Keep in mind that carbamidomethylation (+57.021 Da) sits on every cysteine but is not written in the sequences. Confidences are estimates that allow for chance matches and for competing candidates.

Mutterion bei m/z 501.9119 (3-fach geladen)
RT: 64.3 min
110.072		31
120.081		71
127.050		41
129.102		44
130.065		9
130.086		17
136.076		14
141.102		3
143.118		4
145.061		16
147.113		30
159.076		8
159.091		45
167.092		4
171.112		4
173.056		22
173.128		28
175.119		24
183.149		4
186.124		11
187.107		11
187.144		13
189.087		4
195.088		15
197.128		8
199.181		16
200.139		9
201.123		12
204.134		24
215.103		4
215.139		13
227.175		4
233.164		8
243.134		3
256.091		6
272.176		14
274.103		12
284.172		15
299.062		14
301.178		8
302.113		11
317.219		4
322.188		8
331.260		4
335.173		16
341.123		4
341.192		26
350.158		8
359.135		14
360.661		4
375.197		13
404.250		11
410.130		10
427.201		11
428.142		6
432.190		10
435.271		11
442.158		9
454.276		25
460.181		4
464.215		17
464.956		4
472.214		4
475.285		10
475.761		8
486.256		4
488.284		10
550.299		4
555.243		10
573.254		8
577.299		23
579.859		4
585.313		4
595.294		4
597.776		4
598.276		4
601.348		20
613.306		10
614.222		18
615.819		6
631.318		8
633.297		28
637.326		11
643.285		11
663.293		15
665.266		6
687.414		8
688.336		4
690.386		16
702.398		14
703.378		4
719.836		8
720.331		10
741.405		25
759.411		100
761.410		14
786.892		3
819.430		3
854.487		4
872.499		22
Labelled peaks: 110.072 is Imm-H | 120.081 is Imm-F | 129.102 is y1-H2O | 130.086 is y1-NH3 | 143.118 is internal IG-CO | 145.061 is a2 | 147.113 is y1 | 159.076 is internal TG | 159.091 is Imm-W | 167.092 is internal GH-CO | 171.112 is internal IG | 173.056 is b2 | 195.088 is internal GH | 256.091 is b3-H2O | 274.103 is b3 | 284.172 is y2 | 301.178 is y5++ | 302.113 is internal DW | 341.192 is y3 | 359.135 is internal GDW | 428.142 is b5-H2O | 454.276 is y4 | 460.181 is internal TGDW | 601.348 is y5 | 614.222 is b6-H2O | 615.819 is y11++ | 702.398 is y6 | 741.405 is y7-H2O | 759.411 is y7 | 854.487 is y8-H2O | 872.499 is y8
Putative peptide: GDTGDWIGTFLGHK - very high
Modified residues: none | Elemental formula: C68H98N18O21 | Calculated monoisotopic mass: 1502.7154 Da | Error: -1.0 ppm | Bond coverage: 10 of 13 | Source protein: Serine-threonine kinase receptor-associated protein (STRAP, Q9Y3F4) | Protein positions: 46-59 | Observed mass: 1502.714 Da | Residues whose order the peaks leave open: G1-D2, G4-W6

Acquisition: The sample analysed here came from Homo sapiens. The method of fragmentation was HCD.